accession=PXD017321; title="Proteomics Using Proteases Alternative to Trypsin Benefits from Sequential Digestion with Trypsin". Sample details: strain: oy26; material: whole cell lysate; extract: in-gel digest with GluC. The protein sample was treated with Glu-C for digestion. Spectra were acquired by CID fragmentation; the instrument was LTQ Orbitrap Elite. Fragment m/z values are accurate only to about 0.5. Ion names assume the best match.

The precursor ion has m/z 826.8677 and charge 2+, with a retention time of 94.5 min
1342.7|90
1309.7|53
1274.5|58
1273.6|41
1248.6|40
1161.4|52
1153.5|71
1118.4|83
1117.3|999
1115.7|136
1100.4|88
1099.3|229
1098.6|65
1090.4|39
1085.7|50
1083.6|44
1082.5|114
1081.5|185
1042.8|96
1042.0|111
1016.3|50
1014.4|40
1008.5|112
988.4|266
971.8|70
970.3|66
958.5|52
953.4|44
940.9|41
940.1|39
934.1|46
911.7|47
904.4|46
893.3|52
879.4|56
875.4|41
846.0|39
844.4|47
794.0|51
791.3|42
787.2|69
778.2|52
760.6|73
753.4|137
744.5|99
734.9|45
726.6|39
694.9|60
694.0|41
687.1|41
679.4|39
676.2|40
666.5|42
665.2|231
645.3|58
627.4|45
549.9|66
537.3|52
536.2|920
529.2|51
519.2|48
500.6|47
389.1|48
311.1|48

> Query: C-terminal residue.
Glutamate, symbol E.

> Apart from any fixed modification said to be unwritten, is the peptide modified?
No modification to report.

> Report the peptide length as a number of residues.
15 residues in total.

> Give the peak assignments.
311.1 = y2 +YE | 536.2 = y4 +PQ | 665.2 = y5 +E | 778.2 = y6 +L | 893.3 = y7 +D | 1008.5 = y8 +D | 1309.7 = y11 +STL | 645.3 = b7 | 988.4 = b10 +DDL | 1117.3 = b11 +E | 1342.7 = b13 +PQ | 519.2 = y4-NH3 | 970.3 = b10-H2O | 1099.3 = b11-H2O | 537.3 = y4 M+1 | 1118.4 = b11 M+1

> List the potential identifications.
NSAASTLDDLEPQYE (prob. 0.99)

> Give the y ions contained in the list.
y2, y4, y5, y6, y7, y8 and y11.

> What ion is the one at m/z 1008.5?
What appears at m/z 1008.5 is y8, namely the last 8 residues (DDLEPQYE), charge 1+.

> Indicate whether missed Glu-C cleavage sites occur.
No site was missed.